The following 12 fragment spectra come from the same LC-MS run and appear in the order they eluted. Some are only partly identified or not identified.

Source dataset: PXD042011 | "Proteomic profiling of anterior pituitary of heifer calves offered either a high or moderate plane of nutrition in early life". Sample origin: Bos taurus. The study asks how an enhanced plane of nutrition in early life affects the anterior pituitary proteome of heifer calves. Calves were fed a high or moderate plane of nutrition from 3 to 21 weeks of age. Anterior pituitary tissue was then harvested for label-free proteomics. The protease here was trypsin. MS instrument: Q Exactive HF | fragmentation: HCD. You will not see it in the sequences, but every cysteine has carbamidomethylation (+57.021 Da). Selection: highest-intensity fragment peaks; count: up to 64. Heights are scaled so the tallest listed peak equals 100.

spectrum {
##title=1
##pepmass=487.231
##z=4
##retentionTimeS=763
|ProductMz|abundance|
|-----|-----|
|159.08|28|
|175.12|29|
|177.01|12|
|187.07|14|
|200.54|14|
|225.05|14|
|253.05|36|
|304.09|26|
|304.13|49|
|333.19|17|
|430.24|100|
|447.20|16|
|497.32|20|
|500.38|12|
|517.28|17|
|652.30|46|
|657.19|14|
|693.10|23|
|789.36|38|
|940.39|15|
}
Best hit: DAPRPDHPPHDGHSPASR, probability 0.90
PTMs: none; Molecular formula: C81H120N30O27
Fragment assignments: 159.08 is a2+, 175.12 is y1+, 187.07 is b2+, 333.19 is y3+, 430.24 is y4+, 447.20 is internal PDHP, 517.28 is y5+, 652.30 is b6+, 789.36 is b7+

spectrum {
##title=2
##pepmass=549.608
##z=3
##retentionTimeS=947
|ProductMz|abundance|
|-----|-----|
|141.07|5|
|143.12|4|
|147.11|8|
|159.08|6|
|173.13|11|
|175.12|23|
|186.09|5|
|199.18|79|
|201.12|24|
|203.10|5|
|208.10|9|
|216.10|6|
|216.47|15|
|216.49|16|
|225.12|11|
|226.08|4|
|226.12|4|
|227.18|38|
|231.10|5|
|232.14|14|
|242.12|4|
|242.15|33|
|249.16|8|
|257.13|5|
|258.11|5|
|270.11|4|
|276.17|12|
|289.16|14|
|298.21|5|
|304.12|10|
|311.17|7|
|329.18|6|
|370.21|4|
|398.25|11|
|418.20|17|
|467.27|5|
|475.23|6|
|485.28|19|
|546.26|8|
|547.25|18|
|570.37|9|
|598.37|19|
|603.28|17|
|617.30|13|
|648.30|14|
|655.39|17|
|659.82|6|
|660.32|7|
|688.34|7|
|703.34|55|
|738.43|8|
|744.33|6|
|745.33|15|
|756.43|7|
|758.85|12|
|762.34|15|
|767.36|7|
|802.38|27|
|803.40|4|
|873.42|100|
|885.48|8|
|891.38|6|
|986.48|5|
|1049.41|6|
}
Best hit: RLQSIGTENTEENR, probability 0.99
PTMs: none; Molecular formula: C65H111N23O27
Fragment assignments: 175.12 is y1+, 289.16 is y2+, 311.17 is internal LQS-H2O, 329.18 is internal LQS, 370.21 is b7-NH3++, 398.25 is b3+, 418.20 is y3+, 467.27 is b4-H2O+, 485.28 is b4+, 547.25 is y4+, 570.37 is a5+, 598.37 is b5+, 648.30 is y5+, 655.39 is b6+, 738.43 is b7-H2O+, 744.33 is y6-H2O+, 756.43 is b7+, 762.34 is y6+, 885.48 is b8+, 891.38 is y7+
Likely also present: IIAGGAAAQDGR (2+, m/z 550.30): 227.18 is b2+, 232.14 is y2+, 298.21 is b3+, 475.23 is y4+, 546.26 is y5+, 617.30 is y6+, 688.34 is y7+, 802.38 is y9+, 873.42 is y10+

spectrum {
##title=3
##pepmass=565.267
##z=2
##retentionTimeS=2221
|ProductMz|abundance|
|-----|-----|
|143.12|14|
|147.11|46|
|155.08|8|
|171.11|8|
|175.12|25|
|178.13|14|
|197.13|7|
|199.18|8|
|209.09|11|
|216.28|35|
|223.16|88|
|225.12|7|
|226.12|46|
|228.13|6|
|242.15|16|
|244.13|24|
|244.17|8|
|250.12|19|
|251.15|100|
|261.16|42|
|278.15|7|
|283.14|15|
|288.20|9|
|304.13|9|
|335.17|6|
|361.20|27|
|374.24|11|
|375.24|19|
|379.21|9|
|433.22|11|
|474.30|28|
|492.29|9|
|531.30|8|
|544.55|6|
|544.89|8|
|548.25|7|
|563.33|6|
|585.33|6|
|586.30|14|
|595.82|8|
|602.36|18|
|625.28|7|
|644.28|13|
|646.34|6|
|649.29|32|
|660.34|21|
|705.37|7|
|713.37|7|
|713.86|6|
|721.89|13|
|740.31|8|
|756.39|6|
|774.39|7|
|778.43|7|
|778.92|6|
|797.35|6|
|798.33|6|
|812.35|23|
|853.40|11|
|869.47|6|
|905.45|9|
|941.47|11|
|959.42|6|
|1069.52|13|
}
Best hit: GLFYTDSNGR, probability 0.90
PTMs: none; Molecular formula: C49H72N14O17
Fragment assignments: 143.12 is a2+, 171.11 is b2+, 175.12 is y1+, 433.22 is y4+, 548.25 is y5+, 649.29 is y6+, 812.35 is y7+, 959.42 is y8+

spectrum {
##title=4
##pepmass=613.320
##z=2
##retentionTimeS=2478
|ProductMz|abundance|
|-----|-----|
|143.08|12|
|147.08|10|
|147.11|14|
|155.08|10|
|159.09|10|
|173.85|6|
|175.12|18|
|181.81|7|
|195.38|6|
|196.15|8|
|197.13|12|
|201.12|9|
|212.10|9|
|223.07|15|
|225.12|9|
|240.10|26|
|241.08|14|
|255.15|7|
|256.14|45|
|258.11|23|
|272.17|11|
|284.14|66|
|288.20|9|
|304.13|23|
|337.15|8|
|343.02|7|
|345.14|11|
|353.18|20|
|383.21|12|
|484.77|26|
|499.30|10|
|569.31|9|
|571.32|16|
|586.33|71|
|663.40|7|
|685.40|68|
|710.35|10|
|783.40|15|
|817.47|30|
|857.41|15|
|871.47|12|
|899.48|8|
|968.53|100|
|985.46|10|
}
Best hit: EQPWVSVQPR, probability 0.99
PTMs: none; Molecular formula: C55H84N16O16
Fragment assignments: 159.09 is immonium W, 175.12 is y1+, 240.10 is b2-H2O+, 241.08 is b2-NH3+, 255.15 is y2-NH3+, 256.14 is internal PW-CO, 258.11 is b2+, 272.17 is y2+, 284.14 is internal PW, 337.15 is b3-H2O+, 383.21 is y3-NH3+, 484.77 is y8++, 499.30 is y4+, 569.31 is y5-NH3+, 586.33 is y5+, 685.40 is y6+, 871.47 is y7+, 968.53 is y8+

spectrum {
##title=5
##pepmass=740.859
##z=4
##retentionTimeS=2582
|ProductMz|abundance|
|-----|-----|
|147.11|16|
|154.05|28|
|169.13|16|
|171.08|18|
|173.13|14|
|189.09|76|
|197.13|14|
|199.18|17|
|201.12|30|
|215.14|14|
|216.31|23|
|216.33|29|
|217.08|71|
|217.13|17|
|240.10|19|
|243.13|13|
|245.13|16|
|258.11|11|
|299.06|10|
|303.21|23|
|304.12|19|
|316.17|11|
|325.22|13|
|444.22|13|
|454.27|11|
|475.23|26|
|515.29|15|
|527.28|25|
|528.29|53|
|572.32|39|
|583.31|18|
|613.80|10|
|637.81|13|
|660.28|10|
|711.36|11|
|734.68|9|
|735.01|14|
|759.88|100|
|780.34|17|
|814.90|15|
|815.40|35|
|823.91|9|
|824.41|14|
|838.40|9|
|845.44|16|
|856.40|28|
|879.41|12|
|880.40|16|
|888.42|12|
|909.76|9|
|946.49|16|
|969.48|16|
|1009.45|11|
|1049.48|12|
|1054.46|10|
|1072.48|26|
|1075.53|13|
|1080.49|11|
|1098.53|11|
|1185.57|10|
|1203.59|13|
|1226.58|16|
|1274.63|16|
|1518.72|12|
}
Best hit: SEPVKEEGSELEQPFAQETSSVGPDRK, probability 0.99
PTMs: none; Molecular formula: C125H198N34O49
Fragment assignments: 147.11 is y1+, 169.13 is internal PV-CO, 189.09 is a2+, 197.13 is internal PV, 215.14 is internal EL-CO, 217.08 is b2+, 217.13 is internal PF-CO, 240.10 is internal EQ-H2O, 243.13 is internal EL, 245.13 is internal PF, 258.11 is internal EQ, 303.21 is y2+, 316.17 is y9+++, 325.22 is internal PVK, 444.22 is internal QPFA, 454.27 is internal EPVK, 515.29 is y4+, 572.32 is y5+, 583.31 is internal PVKEE, 637.81 is y12++, 711.36 is y13++, 759.88 is y14++, 814.90 is y15-H2O++, 815.40 is y15-NH3++, 823.91 is y15++, 824.41 is y15++ 13C, 838.40 is b8-H2O+, 845.44 is y8+, 856.40 is b8+, 879.41 is b16++, 888.42 is y16++, 946.49 is y9+, 1049.48 is b19-H2O++, 1054.46 is b10-H2O+, 1072.48 is b10+, 1075.53 is y10+, 1185.57 is b11+, 1203.59 is y11+, 1274.63 is y12+, 1518.72 is y14+

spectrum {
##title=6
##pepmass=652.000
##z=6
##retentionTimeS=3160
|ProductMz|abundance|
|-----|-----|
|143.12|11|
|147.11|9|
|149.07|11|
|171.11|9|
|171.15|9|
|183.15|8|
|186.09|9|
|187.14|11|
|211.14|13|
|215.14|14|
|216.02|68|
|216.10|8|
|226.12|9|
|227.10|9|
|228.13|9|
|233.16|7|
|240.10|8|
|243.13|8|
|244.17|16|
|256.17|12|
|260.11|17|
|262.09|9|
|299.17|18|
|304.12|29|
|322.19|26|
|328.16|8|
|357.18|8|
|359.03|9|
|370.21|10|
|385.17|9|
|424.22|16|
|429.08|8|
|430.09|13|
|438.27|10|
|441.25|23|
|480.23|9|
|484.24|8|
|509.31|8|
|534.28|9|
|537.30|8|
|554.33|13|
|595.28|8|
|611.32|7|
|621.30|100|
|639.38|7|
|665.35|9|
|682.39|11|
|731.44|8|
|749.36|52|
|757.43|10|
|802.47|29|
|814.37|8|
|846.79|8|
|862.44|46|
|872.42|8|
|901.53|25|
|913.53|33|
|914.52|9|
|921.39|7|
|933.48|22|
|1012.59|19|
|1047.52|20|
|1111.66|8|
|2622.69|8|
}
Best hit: MQQENMKPQEQLTLEPYERDHAVVVGVYRPPPK, probability 0.90
PTMs: none; Molecular formula: C172H272N48O52S2
Fragment assignments: 147.11 is y1+, 171.11 is y3++, 244.17 is y2+, 260.11 is b2+, 438.27 is y4+, 757.43 is y6+, 913.53 is y8+, 1012.59 is y9+, 1111.66 is y10+

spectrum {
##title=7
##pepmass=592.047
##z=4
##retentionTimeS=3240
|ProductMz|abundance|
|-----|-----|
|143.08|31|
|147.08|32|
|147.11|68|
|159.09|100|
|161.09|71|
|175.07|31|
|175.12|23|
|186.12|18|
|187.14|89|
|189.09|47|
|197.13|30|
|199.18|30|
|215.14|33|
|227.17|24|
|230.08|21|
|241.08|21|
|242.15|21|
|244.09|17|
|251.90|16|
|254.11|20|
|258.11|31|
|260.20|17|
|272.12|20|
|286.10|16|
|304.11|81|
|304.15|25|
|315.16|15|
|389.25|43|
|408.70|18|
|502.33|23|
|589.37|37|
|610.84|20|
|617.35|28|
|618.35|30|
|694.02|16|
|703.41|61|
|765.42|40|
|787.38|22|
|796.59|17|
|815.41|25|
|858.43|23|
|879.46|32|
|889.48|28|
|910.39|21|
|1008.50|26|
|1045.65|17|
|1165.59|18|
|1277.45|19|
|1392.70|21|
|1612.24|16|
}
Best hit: TSTIQEGKEPEEFWNSLGGKK, probability 0.90
PTMs: none; Molecular formula: C104H161N27O36
Fragment assignments: 147.11 is y1+, 159.09 is immonium W, 161.09 is a2+, 189.09 is b2+, 197.13 is y6+++, 272.12 is b3-H2O+, 315.16 is internal EGK, 389.25 is y4+, 502.33 is y5+, 589.37 is y6+, 703.41 is y7+, 889.48 is y8+, 1165.59 is y10+

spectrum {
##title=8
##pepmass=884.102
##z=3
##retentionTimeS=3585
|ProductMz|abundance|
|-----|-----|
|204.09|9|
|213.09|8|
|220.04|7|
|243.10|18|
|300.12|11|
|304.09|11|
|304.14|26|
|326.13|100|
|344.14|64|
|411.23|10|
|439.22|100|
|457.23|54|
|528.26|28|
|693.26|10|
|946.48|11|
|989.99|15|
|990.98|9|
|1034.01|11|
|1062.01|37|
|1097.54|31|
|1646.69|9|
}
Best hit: [Acetyl]-AETLAGSSDSGSGTAAVVSGVSEVGTRR, probability 0.60
Fragment assignments: 243.10 is b2+, 326.13 is b3-H2O+, 344.14 is b3+, 439.22 is b4-H2O+, 457.23 is b4+, 528.26 is b5+, 946.48 is y20++, 989.99 is y21++, 1062.01 is y23++, 1097.54 is y24++

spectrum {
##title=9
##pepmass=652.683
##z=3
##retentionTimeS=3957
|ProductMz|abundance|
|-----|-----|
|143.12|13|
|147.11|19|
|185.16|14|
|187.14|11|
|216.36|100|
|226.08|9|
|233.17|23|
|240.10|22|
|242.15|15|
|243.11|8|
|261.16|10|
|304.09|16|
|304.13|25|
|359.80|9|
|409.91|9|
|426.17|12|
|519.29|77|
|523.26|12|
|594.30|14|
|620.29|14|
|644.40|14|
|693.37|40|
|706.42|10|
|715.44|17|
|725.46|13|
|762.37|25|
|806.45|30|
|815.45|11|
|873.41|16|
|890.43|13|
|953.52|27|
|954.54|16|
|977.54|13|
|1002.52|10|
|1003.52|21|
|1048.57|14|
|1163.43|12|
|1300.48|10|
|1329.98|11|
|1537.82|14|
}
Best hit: AVHNTAVLFLQNEPGFAK, probability 0.99
PTMs: none; Molecular formula: C90H138N24O25
Fragment assignments: 143.12 is a2+, 147.11 is y1+, 233.17 is internal LF-CO, 242.15 is internal LQ, 243.11 is internal QN, 261.16 is internal LF, 519.29 is y5+, 523.26 is b5+, 594.30 is b6+, 693.37 is b7+, 762.37 is y7+, 806.45 is b8+, 873.41 is y8-NH3+, 890.43 is y8+, 953.52 is b9+, 1003.52 is y9+, 1048.57 is b10-H2O+

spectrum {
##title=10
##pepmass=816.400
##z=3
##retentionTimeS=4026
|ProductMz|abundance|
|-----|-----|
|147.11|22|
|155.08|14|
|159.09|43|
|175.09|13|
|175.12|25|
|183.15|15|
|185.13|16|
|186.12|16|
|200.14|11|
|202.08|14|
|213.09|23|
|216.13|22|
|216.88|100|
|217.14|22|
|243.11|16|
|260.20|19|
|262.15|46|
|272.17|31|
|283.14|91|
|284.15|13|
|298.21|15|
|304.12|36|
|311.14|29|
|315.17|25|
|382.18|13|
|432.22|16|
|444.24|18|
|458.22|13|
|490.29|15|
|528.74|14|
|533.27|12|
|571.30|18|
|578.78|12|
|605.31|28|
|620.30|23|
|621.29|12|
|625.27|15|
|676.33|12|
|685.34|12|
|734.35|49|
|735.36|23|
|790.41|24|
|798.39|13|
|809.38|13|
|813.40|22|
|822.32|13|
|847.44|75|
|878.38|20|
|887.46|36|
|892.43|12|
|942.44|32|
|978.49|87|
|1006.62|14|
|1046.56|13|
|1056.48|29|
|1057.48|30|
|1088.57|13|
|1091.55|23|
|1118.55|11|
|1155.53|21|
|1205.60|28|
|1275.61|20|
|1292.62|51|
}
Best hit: WRVENQENVSNLMIEDTELK, probability 0.99
PTMs: none; Molecular formula: C104H167N29O37S
Fragment assignments: 147.11 is y1+, 159.09 is immonium W, 243.11 is internal NQ, 260.20 is y2+, 315.17 is internal SNL, 490.29 is y4+, 528.74 is b8++, 571.30 is b4+, 605.31 is y5+, 685.34 is b5+, 734.35 is y6+, 735.36 is b12++, 809.38 is y14-NH3++, 813.40 is b6+, 847.44 is y7+, 942.44 is b7+, 978.49 is y8+, 1056.48 is b8+, 1057.48 is b8+ 13C, 1091.55 is y9+, 1155.53 is b9+, 1205.60 is y10+, 1275.61 is y11-NH3+, 1292.62 is y11+

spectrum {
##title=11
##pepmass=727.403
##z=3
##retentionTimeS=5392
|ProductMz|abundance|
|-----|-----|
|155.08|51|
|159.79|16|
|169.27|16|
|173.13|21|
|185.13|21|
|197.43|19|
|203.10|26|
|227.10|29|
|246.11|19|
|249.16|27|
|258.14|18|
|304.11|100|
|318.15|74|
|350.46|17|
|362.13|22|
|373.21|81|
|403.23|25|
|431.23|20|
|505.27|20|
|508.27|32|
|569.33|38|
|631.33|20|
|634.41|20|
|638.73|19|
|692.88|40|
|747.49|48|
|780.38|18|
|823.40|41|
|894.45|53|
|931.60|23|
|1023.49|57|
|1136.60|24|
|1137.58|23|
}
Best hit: RILPPGLLAYLDSSDPVPEK, probability 0.90
PTMs: none; Molecular formula: C100H162N24O30
Fragment assignments: 258.14 is y2-H2O+, 373.21 is y3+, 569.33 is y5+, 634.41 is b6+, 747.49 is b7+, 931.60 is b9+

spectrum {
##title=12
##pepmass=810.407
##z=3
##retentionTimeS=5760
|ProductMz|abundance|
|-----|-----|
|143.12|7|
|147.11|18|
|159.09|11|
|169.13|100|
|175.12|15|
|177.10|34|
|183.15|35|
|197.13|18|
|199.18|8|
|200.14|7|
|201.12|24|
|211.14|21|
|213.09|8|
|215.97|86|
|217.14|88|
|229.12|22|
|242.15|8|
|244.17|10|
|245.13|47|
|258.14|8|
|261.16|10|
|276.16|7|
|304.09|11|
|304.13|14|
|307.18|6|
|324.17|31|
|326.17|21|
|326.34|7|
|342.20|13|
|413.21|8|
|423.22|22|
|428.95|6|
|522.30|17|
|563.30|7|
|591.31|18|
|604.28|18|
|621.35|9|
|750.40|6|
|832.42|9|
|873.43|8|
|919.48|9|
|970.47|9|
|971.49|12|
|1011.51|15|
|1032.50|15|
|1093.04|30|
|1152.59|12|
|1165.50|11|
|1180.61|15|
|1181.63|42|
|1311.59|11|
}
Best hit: LMYGQEDVPRDVLEYVVFEK, probability 0.90
PTMs: none; Molecular formula: C111H169N25O34S
Fragment assignments: 147.11 is y1+, 217.14 is a2+, 245.13 is b2+, 258.14 is y2-H2O+, 276.16 is y2+, 342.20 is internal VLE, 423.22 is y3+, 522.30 is y4+, 621.35 is y5+, 1011.51 is y17++, 1093.04 is y18++